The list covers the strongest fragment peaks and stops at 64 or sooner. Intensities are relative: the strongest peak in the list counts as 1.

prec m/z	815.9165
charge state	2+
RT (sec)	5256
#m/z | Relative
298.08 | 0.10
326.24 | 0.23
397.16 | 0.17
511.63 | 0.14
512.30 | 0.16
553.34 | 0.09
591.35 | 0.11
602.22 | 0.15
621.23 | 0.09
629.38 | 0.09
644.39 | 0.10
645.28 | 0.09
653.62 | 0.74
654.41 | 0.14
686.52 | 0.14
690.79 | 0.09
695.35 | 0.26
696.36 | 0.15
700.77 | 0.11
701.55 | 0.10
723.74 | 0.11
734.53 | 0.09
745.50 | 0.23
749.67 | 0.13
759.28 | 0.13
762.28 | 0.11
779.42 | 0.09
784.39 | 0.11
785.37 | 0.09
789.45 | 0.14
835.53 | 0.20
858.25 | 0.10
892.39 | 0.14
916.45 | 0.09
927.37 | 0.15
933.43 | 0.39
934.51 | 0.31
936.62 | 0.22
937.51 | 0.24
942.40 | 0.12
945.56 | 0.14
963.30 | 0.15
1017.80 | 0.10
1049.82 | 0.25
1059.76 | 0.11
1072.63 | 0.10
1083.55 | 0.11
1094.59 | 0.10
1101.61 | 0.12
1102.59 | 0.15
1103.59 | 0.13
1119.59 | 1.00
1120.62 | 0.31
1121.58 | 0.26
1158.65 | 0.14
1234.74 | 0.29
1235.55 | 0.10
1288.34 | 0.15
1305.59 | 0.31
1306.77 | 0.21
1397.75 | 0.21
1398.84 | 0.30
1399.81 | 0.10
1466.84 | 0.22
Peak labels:
397.16,y3
695.35,y6
933.43,y8
1119.59,y10
1305.59,y11
653.62,y11++
745.50,y13++
326.24,b3
512.30,b4
835.53,b7
936.62,b8
1234.74,b11
1397.75,b12
779.42,y7-NH3
916.45,y8-NH3
1101.61,y10-H2O
1102.59,y10-NH3
1466.84,b13-H2O
298.08,a3
696.36,y6 iso1
1120.62,y10 iso1
1235.55,b11 iso1
1306.77,y11 iso1
Top candidate: (fo)-LALWGEHTGQLYSK 0.80 or anything else 0.20

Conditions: The sample is from Homo sapiens. Conditions of this sample: material: blood plasma, immunodepleted of 14 abundant proteins. Digest: trypsin. Instrument = LTQ Orbitrap Elite; fragmentation = CID. Fragment masses are of low resolution, good to about 0.5 m/z.